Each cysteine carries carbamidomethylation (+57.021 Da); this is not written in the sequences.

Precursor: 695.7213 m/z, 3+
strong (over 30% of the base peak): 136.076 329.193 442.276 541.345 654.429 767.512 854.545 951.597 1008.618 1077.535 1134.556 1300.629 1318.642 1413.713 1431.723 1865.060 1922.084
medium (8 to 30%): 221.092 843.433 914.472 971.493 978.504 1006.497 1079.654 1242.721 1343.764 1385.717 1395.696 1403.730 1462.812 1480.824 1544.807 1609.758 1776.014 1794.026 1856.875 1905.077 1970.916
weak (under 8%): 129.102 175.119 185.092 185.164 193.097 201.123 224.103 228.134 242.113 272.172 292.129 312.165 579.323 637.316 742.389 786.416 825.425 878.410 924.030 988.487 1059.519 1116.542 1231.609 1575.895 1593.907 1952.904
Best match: YGASLLHTYAGPSLLVLGPR (0.99)
Theoretical neutral mass: 2084.1419 Da
Cleavages seen: 18 of 19
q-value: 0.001
Organism: Homo sapiens
Observed mass: 2084.142 Da
Order not fixed by the main ion series: S4-L5
Fragment annotation:
| m/z | ion |
|---|---|
| 136.08 | Y immonium |
| 175.12 | y1 |
| 185.09 | int PS |
| 193.10 | a2 |
| 201.12 | int SL |
| 221.09 | b2 |
| 224.10 | int GPS-H2O |
| 242.11 | int GPS |
| 272.17 | y2 |
| 292.13 | b3 |
| 312.17 | y3-NH3 |
| 329.19 | y3 |
| 442.28 | y4 |
| 541.35 | y5 |
| 654.43 | y6 |
| 742.39 | b7 |
| 767.51 | y7 |
| 825.43 | b8-H2O |
| 843.43 | b8 |
| 854.55 | y8 |
| 924.03 | y18-H2O²⁺ |
| 951.60 | y9 |
| 978.50 | a9 |
| 988.49 | b9-H2O |
| 1006.50 | b9 |
| 1008.62 | y10 |
| 1059.52 | b10-H2O |
| 1077.54 | b10 |
| 1079.65 | y11 |
| 1116.54 | b11-H2O |
| 1134.56 | b11 |
| 1231.61 | b12 |
| 1242.72 | y12 |
| 1300.63 | b13-H2O |
| 1318.64 | b13 |
| 1343.76 | y13 |
| 1403.73 | a14 |
| 1413.71 | b14-H2O |
| 1431.72 | b14 |
| 1462.81 | y14-H2O |
| 1480.82 | y14 |
| 1544.81 | b15 |
| 1575.90 | y15-H2O |
| 1593.91 | y15 |
| 1776.01 | y17-H2O |
| 1794.03 | y17 |
| 1865.06 | y18 |
| 1922.08 | y19 |

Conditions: This one is from Homo sapiens. Conditions of this sample: strain: Jurkat T cells with Raji B cells; material: cell lysate; extract: Strep-Tactin affinity purification of PD-1 complexes. Enzyme used for proteolysis: trypsin. Spectra were acquired on Orbitrap Fusion Lumos. The software merged each recognised isotope cluster into one peak at charge 1.